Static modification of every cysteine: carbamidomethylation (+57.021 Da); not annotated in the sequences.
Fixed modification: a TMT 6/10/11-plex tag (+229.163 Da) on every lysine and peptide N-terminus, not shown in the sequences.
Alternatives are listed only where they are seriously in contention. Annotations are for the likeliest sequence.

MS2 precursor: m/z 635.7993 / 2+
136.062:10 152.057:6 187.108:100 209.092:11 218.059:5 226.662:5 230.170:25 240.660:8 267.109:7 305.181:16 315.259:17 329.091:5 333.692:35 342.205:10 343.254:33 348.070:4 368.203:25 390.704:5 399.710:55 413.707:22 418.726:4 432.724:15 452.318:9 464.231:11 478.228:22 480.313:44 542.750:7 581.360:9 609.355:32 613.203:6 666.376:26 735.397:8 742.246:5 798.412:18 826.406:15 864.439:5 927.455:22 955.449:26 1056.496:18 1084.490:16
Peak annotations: 187.108 = y2, 343.254 = b1, 480.313 = b2, 609.355 = b3, 666.376 = b4, 333.692 = b4^2, 826.406 = b5, 413.707 = b5^2, 955.449 = b6, 478.228 = b6^2, 1084.490 = b7, 542.750 = b7^2, 315.259 = a1, 452.318 = a2, 581.360 = a3, 798.412 = a5, 927.455 = a6, 1056.496 = a7, 218.059 = int GC, 267.109 = int HE, 230.170 = intact tag
Proposed sequence: IHEGCEEPA - almost certain, 99%
Chemical formula: C50[13C]4H84N13[15N]O19S
Monoisotopic mass: 1269.5862 Da
Intensity explained: 70%
Backbone bonds with an ion: 7 of 8
Observed mass: 1269.584 Da
Peptide ends: one end was not made by the enzyme

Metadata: Organism of origin: Mus musculus. Sample details: material: jejunal tissue. Proteins were digested with trypsin. Fragmentation by HCD; spectra measured on Orbitrap Fusion Lumos.